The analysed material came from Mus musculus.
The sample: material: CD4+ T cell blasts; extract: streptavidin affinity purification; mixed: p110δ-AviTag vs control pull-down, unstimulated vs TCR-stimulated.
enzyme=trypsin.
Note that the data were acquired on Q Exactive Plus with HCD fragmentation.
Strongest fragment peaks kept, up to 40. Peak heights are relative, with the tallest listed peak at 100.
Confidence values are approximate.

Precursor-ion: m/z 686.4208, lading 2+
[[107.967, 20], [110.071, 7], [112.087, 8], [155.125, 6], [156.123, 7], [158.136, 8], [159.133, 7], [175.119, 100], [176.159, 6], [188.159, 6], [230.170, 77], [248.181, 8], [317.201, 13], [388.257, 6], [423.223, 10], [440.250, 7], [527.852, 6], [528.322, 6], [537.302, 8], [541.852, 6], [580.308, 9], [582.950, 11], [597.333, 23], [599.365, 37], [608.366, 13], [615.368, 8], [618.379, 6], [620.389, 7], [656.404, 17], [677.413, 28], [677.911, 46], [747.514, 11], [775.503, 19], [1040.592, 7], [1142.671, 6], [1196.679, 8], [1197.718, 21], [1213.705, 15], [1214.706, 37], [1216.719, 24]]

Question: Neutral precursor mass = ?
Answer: The neutral mass is 1370.827 Da, from (m/z − 1.00728) × 2.

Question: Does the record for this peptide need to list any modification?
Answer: Yes. Present: a TMT 6/10/11-plex tag on the N-terminus and a TMT 6/10/11-plex tag on K3.

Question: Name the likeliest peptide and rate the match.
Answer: [+229.1629]-STK[+229.1629]PPLDR, 85%; alternatively other, 15%

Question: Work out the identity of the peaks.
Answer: 175.119: y1, 230.170: tag ion, 677.911: p-17^2, 599.365: b7^2, 677.413: p-18^2, 597.333: y5, 1197.718: b7, 775.503: b3, 317.201: b1, 747.514: a3, 423.223: int(PPLD), 580.308: y5-17, 112.087: immonium R-17, 541.852: b6^2, 528.322: y7^2

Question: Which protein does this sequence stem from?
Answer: Lymphocyte cytosolic protein 2 (Lcp2, Q60787), residues 238 to 245 (other genes whose proteins hold it: 1).

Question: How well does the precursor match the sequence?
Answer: The expected m/z is 686.4216, making the error -1.2 ppm.

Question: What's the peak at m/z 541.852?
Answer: The identity of the m/z 541.852 peak is b6^2: the first 6 residues (STKPPL), charge 2+.

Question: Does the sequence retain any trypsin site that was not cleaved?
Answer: None.